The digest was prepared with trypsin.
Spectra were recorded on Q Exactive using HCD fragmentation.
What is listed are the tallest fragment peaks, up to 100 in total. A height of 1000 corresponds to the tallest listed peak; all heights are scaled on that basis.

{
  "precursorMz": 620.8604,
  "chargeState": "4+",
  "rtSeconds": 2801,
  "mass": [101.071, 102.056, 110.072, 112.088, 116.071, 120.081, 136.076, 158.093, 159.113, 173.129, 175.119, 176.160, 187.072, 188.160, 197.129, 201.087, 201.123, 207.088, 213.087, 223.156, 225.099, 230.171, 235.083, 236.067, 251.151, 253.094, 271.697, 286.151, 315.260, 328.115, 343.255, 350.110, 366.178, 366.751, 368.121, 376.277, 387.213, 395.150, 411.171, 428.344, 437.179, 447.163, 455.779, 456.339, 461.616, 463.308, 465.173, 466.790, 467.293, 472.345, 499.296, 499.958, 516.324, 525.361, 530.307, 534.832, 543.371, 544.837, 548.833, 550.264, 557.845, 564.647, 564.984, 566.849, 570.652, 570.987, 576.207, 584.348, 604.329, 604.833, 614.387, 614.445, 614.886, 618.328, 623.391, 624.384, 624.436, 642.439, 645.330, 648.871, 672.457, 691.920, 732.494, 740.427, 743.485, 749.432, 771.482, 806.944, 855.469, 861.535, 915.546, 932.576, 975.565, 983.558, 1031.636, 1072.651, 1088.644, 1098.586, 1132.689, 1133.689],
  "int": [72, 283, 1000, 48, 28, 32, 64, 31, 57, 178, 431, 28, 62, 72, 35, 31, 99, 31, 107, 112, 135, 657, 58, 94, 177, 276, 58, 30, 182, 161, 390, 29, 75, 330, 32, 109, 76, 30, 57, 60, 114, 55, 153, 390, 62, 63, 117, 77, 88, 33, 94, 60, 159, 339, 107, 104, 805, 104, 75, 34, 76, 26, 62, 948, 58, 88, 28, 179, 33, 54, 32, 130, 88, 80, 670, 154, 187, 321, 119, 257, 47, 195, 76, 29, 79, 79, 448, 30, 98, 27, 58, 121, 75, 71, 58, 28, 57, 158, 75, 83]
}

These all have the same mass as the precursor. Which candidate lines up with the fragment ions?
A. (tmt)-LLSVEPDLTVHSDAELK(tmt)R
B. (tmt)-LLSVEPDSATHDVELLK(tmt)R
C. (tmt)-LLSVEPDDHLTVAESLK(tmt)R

Answer: C
b and y ions matched: 12 for A, 12 for B and 26 for C.

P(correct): 99%
Peaks accounted for: 102.056 immonium E | 110.072 immonium H | 112.088 immonium R-NH3 | 158.093 y1-NH3 | 173.129 internal LS-CO | 175.119 y1 | 201.087 internal AE | 201.123 internal LS | 213.087 internal PD | 223.156 internal HL-CO | 225.099 internal DH-CO | 230.171 cleaved tag | 251.151 internal HL | 253.094 internal DH | 315.260 a1 | 328.115 internal PDD | 343.255 b1 | 366.178 internal DHL | 366.751 y4 2+ | 368.121 internal DDH | 428.344 a2 | 456.339 b2 | 461.616 y10 3+ | 465.173 internal PDDH | 466.790 y6 2+ | 467.293 y6 2+ isotope | 499.958 y11 3+ | 516.324 y7 2+ | 525.361 b3-H2O | 543.371 b3 | 557.845 y8-H2O 2+ | 566.849 y8 2+ | 570.652 y13 3+ | 570.987 y13 3+ isotope | 614.387 y9-H2O 2+ | 614.445 a4 | 618.328 b9 2+ | 623.391 y9 2+ | 642.439 b4 | 691.920 y10 2+ | 732.494 y4 | 740.427 y11-H2O 2+ | 743.485 a5 | 749.432 y11 2+ | 771.482 b5 | 806.944 y12 2+ | 855.469 y13 2+ | 861.535 y5 | 915.546 y6-NH3 | 932.576 y6 | 983.558 b7 | 1031.636 y7 | 1098.586 b8 | 1132.689 y8 | 1133.689 y8 isotope